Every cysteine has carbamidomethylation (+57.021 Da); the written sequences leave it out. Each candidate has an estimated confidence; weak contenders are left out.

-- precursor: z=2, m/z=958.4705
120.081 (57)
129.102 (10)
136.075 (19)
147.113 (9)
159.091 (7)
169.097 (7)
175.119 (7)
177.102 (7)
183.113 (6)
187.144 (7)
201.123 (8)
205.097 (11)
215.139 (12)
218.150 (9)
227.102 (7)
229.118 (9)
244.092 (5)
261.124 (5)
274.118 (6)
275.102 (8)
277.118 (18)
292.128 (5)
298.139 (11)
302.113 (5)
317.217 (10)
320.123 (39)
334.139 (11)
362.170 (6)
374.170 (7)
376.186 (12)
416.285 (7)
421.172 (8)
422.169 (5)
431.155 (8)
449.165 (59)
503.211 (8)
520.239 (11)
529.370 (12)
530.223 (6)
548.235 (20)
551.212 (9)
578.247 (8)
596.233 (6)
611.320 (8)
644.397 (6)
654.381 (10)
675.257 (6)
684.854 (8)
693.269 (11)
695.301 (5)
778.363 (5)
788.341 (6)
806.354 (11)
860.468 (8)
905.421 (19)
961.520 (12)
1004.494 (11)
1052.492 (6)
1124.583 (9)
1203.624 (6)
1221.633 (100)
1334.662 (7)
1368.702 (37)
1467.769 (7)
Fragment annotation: 147.113 (y1), 218.150 (y2), 317.217 (y3), 416.285 (y4), 529.370 (y5), 644.397 (y6), 860.468 (y8), 961.520 (y9), 1124.583 (y10), 1221.633 (y11), 611.320 (y11²⁺), 1368.702 (y12), 684.854 (y12²⁺), 1467.769 (y13), 320.123 (b3), 449.165 (b4), 548.235 (b5), 695.301 (b6), 129.102 (y1-H2O), 201.123 (y2-NH3), 1203.624 (y11-H2O), 302.113 (b3-H2O), 431.155 (b4-H2O), 530.223 (b5-H2O), 292.128 (a3), 421.172 (a4), 520.239 (a5), 177.102 (internal GF-CO), 205.097 (internal GF), 229.118 (internal EV), 261.124 (internal PY), 277.118 (internal FE), 334.139 (internal GFE), 362.170 (internal PYT), 376.186 (internal FEV), 578.247 (internal PYTTD), 693.269 (internal PYTTDD), 120.081 (immonium F), 136.075 (immonium Y)
Ranking:
- DGFEVFPYTTDDLVVAK: near certain
Mods: none
Formula: C89H130N18O29
Theoretical neutral mass: 1914.9251 Da
Explained intensity: 75%
Bonds covered: 13 of 16
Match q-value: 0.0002
Precursor neutral mass: 1914.926 Da
Residues the ladder does not order: D1-F3, T10-D11

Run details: The sample: organism: microbial mat metagenome (Epsilon- and Gammaproteobacteria); material: filamentous microbial biofilm; setting: shallow-water marine gas vent, about 3 m depth; extract: total protein, Laemmli buffer and urea, in-gel trypsin digest; method: label-free nanoLC-MS/MS, C18, Q Exactive HF, data-dependent acquisition. The peptides come from proteins digested with trypsin.